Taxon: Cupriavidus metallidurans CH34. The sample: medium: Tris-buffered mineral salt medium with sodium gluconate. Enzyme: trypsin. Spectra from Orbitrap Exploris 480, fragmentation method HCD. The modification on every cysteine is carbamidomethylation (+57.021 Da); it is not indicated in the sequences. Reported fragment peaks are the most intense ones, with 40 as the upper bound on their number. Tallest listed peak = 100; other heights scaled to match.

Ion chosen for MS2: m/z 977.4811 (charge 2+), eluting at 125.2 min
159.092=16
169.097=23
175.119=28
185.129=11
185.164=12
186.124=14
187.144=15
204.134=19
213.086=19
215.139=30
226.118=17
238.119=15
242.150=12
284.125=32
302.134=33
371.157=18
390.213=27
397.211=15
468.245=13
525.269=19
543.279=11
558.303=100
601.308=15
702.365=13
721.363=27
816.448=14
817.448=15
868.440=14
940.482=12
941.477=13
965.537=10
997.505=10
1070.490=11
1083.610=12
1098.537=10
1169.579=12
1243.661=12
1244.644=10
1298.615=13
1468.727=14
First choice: ETALAGIEATEFYPAWGK
Probability: 0.99
Explained intensity: 62%
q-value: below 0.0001
Protein: Isoleucine--tRNA ligase (ileS, Q1LJB8)
Residues: 453-470
Taxon: Cupriavidus metallidurans
Order not shown by the fragments: E1-A3, L4-A5, T10-E11, P14-A15, G17-K18
Fragment annotation: y2 +GK = 204.134 | y3 +W = 390.213 | y5 +PA = 558.303 | y6 +Y = 721.363 | y7 +F = 868.440 | y9 +TE = 1098.537 | y10 +A = 1169.579 | y11 +E = 1298.615 | y13 +GI = 1468.727 | b3 +ETA = 302.134 | b6 +LAG = 543.279 | y2-H2O = 186.124 | b2-H2O = 213.086 | b3-H2O = 284.125 | b4-H2O = 397.211 | b5-H2O = 468.245 | b6-H2O = 525.269 | internal PA = 169.097 | internal AL = 185.129 | internal LAG = 242.150 | Imm-W = 159.092